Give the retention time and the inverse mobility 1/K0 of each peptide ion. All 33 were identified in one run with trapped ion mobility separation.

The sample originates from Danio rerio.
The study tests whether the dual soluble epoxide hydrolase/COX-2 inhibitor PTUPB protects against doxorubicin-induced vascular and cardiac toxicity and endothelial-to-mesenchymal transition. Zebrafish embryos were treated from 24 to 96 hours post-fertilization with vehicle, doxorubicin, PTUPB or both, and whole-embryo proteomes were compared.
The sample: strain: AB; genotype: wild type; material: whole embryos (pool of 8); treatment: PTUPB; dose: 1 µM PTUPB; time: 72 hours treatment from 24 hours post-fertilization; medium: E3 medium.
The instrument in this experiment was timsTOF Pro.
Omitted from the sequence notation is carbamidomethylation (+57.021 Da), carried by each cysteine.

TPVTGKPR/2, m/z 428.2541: 15.4 min, 1/K0 0.770
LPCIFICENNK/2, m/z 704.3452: 63.6 min, 1/K0 0.947
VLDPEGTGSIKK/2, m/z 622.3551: 24.0 min, 1/K0 0.900
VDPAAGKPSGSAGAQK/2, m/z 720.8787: 17.9 min, 1/K0 0.941
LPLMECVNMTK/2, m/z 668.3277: 62.0 min, 1/K0 0.932
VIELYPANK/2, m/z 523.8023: 33.8 min, 1/K0 0.831
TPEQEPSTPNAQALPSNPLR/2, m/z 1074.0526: 50.7 min, 1/K0 1.162
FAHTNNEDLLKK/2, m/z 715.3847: 24.1 min, 1/K0 0.985
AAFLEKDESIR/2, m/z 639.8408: 28.9 min, 1/K0 0.925
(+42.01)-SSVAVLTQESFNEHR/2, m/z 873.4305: 57.9 min, 1/K0 1.122
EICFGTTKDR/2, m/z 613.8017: 25.5 min, 1/K0 0.906
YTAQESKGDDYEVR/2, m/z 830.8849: 21.9 min, 1/K0 1.009
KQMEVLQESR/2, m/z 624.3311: 23.5 min, 1/K0 0.865
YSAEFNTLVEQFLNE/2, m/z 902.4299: 67.1 min, 1/K0 1.065
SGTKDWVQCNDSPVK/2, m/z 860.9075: 58.4 min, 1/K0 1.034
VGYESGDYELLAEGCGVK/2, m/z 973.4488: 56.6 min, 1/K0 1.108
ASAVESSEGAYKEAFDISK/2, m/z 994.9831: 62.5 min, 1/K0 1.175
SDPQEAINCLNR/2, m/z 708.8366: 44.0 min, 1/K0 0.917
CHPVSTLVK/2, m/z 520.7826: 23.0 min, 1/K0 0.847
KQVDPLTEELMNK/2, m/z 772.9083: 67.7 min, 1/K0 0.983
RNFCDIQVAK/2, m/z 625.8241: 27.6 min, 1/K0 0.917
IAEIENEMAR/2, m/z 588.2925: 49.2 min, 1/K0 0.859
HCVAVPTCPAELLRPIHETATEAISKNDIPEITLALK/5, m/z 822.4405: 69.5 min, 1/K0 1.023
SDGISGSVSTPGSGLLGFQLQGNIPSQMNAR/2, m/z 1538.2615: 66.2 min, 1/K0 1.330
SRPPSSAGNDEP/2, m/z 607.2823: 18.5 min, 1/K0 0.849
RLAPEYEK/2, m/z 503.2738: 21.0 min, 1/K0 0.832
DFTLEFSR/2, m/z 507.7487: 59.3 min, 1/K0 0.823
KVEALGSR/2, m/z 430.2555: 18.2 min, 1/K0 0.762
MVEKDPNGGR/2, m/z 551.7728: 15.7 min, 1/K0 0.821
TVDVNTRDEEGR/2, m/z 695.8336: 19.7 min, 1/K0 0.948
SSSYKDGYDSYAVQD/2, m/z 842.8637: 40.1 min, 1/K0 1.003
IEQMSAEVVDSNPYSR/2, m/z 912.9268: 49.9 min, 1/K0 1.123
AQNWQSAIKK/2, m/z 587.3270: 25.2 min, 1/K0 0.880